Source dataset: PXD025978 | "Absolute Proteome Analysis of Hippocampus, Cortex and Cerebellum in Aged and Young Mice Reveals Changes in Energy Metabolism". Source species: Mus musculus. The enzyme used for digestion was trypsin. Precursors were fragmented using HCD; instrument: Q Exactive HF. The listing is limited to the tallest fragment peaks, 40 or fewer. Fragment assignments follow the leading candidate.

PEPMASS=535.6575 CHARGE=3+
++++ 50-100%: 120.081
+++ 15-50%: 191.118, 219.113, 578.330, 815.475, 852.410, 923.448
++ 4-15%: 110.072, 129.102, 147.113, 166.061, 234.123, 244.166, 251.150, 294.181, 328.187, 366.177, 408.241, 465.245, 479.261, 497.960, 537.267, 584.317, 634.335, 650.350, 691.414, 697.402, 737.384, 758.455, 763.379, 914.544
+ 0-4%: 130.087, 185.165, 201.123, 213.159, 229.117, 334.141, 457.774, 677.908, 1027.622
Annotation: 147.113 [y1 +K], 244.166 [y2 +P], 758.455 [y7], 815.475 [y8 +G], 408.241 [y8^2+], 914.544 [y9 +V], 457.774 [y9^2+], 1027.622 [y10 +L], 677.908 [y13^2+ +DIV], 497.960 [y14^3+ +H], 251.150 [b2 +IH], 366.177 [b3 +D], 479.261 [b4 +I], 578.330 [b5 +V], 691.414 [b6 +L], 129.102 [y1-18], 130.087 [y1-17], 328.187 [DIV internal], 465.245 [HDIV internal], 110.072 [immonium H]
ID: IHDIVLVGGSTRIPK (50%); alternatively IHDLVLVGGSTRIPK (50%)
The sequence fits with Ile and with Leu.
Measured neutral mass: 1603.951 Da
Probably co-isolated: FADSLNEFK (2+, m/z 535.76): 219.113 [b2], 294.181 [y2], 334.141 [b3], 537.267 [y4], 650.350 [y5], 737.384 [y6], 852.410 [y7], 923.448 [y8]